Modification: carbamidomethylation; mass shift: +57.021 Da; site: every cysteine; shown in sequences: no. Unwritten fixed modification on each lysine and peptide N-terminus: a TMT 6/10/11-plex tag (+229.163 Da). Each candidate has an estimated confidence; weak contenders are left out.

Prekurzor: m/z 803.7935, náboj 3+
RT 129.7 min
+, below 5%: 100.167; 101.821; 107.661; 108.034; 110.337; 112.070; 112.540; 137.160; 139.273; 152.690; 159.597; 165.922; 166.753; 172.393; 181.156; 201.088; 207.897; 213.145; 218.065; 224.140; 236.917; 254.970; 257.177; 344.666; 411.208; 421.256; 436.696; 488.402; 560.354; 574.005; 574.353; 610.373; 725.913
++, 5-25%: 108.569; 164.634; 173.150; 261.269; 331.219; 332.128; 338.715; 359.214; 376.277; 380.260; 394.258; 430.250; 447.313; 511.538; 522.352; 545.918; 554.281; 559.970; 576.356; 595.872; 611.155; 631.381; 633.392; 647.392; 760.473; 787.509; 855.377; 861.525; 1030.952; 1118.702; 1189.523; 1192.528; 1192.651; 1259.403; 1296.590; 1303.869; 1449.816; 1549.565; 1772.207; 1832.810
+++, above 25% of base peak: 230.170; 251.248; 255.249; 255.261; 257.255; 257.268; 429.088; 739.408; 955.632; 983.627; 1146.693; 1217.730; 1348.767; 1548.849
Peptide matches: {"EAKPVYAMEATLAEAK": 0.99}
Chemical formula: C100[13C]12H184N21[15N]3O31S
Monoisotopic mass: 2408.3594 Da
Error: -0.3 ppm
Intensity explained: 45%
Backbone bonds with an ion: 14 of 15
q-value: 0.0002
Source protein: Alanine--tRNA ligase (AARS, A0A3Q2FR60)
Location: 511-526
Organism: Cyprinodon variegatus
Observed mass: 2408.359 Da
Order not fixed by the main ion series: P4-V5
Identified fragments: 230.170 -> intact tag; 331.219 -> a1+; 332.128 -> AME internal; 359.214 -> b1+; 376.277 -> y1+; 394.258 -> b3++; 430.250 -> b2+; 447.313 -> y2+; 576.356 -> y3+; 647.392 -> y4+; 739.408 -> b9++; 760.473 -> y5+; 787.509 -> b3+; 861.525 -> y6+; 955.632 -> a5+; 983.627 -> b5+; 1118.702 -> a6+; 1146.693 -> b6+; 1192.651 -> y9+; 1217.730 -> b7+; 1348.767 -> b8+; 1548.849 -> b10+

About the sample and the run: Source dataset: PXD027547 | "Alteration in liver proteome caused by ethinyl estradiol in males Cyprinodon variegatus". Source species: Cyprinodon variegatus. Sample conditions: run type: fraction series; material: liver; sex: male; TMT mix: 5 ethinyl estradiol 100 ng/L pools and 5 solvent control (DMSO) pools; time: 7 days exposure. Proteins were proteolysed with trypsin. For these measurements the instrument was LTQ Orbitrap Elite.